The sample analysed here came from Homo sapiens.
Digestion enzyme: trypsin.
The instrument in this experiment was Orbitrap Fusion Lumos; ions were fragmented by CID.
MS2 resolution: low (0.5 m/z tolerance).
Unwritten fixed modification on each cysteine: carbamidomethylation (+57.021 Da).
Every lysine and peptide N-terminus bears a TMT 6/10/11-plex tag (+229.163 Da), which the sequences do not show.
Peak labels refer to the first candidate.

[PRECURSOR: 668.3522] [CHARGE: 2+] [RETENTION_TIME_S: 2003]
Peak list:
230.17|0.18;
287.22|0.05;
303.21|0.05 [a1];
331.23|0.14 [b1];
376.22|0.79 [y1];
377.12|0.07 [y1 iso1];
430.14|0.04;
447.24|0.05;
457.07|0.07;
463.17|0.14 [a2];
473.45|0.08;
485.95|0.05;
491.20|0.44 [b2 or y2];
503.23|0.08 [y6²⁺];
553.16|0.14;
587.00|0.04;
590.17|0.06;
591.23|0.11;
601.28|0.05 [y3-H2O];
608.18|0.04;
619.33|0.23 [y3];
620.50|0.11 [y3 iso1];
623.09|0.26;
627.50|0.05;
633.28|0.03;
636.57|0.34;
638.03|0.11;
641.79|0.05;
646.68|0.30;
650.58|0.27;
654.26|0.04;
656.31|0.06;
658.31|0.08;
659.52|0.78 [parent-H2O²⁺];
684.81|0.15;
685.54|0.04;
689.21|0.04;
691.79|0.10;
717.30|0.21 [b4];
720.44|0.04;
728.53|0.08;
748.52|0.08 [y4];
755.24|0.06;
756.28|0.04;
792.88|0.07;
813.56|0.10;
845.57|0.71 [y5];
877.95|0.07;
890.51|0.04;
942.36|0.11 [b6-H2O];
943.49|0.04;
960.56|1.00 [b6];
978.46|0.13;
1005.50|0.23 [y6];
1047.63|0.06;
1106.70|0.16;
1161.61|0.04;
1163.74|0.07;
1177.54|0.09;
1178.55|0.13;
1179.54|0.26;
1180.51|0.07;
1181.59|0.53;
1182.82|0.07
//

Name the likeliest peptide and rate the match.
TCPEQDK - confident, 99%

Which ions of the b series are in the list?
b1, b4 and b6.

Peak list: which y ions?
y1, y3, y4, y5 and y6.

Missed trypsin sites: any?
No, none.